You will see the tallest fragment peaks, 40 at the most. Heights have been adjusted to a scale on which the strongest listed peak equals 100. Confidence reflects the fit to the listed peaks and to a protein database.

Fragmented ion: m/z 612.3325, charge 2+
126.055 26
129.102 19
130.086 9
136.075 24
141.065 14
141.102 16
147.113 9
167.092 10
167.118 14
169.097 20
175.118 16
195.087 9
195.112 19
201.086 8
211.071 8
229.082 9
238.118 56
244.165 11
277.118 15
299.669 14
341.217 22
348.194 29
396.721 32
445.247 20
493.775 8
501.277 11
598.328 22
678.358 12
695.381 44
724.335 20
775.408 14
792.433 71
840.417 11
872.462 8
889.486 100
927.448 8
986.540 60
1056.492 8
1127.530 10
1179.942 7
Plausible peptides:
  [Delta:H(2)C(2)]-GGPPPPPPPATGR: 90%
PTMs: an acetaldehyde adduct on the N-terminus
Calculated monoisotopic mass: 1222.6459 Da
Cleavages seen: 8 of 12
Species: Homo sapiens
Precursor neutral mass: 1222.650 Da
Ions assigned: 175.118 y1, 501.277 y5, 598.328 y6, 299.669 y6++, 695.381 y7, 348.194 y7++, 792.433 y8, 396.721 y8++, 889.486 y9, 445.247 y9++, 986.540 y10, 493.775 y10++, 141.065 b2, 238.118 b3, 678.358 y7-NH3, 775.408 y8-NH3, 872.462 y9-NH3, 141.102 PA-CO internal, 167.118 PP-CO internal, 169.097 PA internal, 195.112 PP internal

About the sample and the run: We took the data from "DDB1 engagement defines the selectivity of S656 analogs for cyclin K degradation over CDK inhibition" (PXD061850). Sample organism: Homo sapiens. Recorded for this sample: strain: OCI-AML5; material: cells. The digestion used trypsin. The peptide ions were fragmented by HCD; the mass spectrometer was Q Exactive HF.